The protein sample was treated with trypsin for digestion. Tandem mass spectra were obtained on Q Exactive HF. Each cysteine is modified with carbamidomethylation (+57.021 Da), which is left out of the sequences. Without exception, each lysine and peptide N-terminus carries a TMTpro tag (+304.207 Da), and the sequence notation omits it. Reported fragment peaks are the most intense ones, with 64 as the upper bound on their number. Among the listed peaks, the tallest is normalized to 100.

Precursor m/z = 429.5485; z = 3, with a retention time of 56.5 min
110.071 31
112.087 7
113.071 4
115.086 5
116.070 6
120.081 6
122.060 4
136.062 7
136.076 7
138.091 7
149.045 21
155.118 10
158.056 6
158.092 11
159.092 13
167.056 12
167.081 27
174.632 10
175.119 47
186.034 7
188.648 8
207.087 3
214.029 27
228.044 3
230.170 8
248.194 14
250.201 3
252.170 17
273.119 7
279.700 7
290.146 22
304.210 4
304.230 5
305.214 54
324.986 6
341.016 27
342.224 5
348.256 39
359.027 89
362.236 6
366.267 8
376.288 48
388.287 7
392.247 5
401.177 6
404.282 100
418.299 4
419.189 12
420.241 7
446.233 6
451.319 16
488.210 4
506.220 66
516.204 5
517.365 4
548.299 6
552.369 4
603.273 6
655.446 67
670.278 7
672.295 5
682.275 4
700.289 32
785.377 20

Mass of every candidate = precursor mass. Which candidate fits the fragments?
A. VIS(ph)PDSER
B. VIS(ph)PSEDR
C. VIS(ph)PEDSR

VIS(ph)PSEDR, listed as B. The number of matched b and y ions is 5 for A, 7 for B and 5 for C.

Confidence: 0.99
Fragment assignments:
112.087: immonium R-NH3
158.092: y1-NH3+
175.119: y1+
273.119: y2-NH3+
290.146: y2+
305.214: whole tag
376.288: a1+
401.177: y3-H2O+
404.282: b1+
419.189: y3+
488.210: y4-H2O+
506.220: y4+
517.365: b2+
603.273: y5+
672.295: y6-H3PO4+
785.377: y7-H3PO4+